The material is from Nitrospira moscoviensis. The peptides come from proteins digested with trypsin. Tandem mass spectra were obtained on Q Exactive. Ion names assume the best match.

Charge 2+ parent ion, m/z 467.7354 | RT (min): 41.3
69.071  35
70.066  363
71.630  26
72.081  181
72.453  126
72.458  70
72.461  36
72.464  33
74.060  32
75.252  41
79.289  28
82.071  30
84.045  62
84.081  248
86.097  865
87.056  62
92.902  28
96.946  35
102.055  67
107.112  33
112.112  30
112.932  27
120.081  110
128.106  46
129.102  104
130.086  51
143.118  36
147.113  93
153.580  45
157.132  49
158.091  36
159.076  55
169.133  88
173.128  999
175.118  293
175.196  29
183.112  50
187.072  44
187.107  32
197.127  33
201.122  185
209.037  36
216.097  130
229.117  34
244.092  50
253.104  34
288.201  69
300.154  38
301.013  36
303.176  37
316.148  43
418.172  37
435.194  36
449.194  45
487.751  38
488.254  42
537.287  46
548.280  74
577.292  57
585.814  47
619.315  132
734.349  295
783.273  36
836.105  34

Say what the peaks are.
173.13,a(2)
86.10,imm(L/I)
734.35,y(6)
175.12,y(1)
201.12,b(2)
619.32,y(5)
548.28,y(4)
102.06,imm(E)
84.05,imm(E-H2O)
159.08,int. DA-CO
183.11,b(2)-H2O
187.07,int. DA
316.15,b(3)
300.15,int. IDA
418.17,y(3)-NH3
435.19,y(3)
158.09,y(1)-NH3
229.12,int. ID

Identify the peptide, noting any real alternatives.
SIDALMER
Estimated probability: 0.99

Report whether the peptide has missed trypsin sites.
It has none.